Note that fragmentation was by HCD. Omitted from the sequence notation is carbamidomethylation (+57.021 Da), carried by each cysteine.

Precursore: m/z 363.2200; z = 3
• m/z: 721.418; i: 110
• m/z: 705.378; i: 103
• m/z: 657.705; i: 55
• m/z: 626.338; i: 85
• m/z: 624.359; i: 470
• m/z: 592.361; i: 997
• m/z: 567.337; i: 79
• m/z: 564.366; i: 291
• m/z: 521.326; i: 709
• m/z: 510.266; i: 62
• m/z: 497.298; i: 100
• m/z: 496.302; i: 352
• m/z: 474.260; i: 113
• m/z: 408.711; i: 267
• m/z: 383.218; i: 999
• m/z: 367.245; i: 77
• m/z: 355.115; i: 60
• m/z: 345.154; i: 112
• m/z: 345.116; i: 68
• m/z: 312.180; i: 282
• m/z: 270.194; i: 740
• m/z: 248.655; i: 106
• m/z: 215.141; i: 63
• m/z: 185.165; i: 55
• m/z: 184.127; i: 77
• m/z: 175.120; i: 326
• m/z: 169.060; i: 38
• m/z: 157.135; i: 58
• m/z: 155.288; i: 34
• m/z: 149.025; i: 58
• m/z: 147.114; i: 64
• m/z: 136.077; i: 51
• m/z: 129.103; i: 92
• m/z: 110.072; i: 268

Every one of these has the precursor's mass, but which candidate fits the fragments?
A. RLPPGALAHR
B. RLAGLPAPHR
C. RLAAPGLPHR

A = RLPPGALAHR. b and y ions matched in the spectrum: 13 for A, 3 for B and 3 for C.

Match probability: 0.90
Peaks accounted for: H immonium = 110.072 | y(1) = 175.120 | b(3)++ = 184.127 | y(4)++ = 248.655 | b(2) = 270.194 | y(2) = 312.180 | b(3) = 367.245 | y(3) = 383.218 | y(4) = 496.302 | b(5) = 521.326 | a(6) = 564.366 | y(5) = 567.337 | b(6) = 592.361 | y(6) = 624.359 | y(7) = 721.418